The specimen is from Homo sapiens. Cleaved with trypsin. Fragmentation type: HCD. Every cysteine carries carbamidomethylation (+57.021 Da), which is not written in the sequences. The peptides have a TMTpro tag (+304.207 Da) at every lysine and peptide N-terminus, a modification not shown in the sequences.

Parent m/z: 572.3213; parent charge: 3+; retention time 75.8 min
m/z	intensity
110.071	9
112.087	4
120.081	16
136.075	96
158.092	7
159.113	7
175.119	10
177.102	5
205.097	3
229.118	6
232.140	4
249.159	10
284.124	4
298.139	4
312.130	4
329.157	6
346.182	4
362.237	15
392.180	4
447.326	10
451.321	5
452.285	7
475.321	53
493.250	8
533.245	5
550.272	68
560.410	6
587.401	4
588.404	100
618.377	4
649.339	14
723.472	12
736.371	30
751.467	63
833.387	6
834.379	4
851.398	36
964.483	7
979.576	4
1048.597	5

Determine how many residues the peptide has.
13 amino acid residues.

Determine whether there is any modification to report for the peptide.
No.

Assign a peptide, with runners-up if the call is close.
GILYIDSVGFNGR - 99%

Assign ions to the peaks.
112.087  immonium R-NH3
120.081  immonium F
136.075  immonium Y
158.092  y(1)-NH3
175.119  y(1)
177.102  internal GF-CO
205.097  internal GF
229.118  internal ID
232.140  y(2)
329.157  y(3)-NH3
346.182  y(3)
362.237  b(1)
392.180  internal YID
447.326  a(2)
475.321  b(2)
493.250  y(4)
533.245  y(5)-NH3
550.272  y(5)
560.410  a(3)
588.404  b(3)
649.339  y(6)
723.472  a(4)
736.371  y(7)
751.467  b(4)
833.387  y(8)-H2O
834.379  y(8)-NH3
851.398  y(8)
964.483  y(9)
979.576  b(6)
1048.597  b(7)-H2O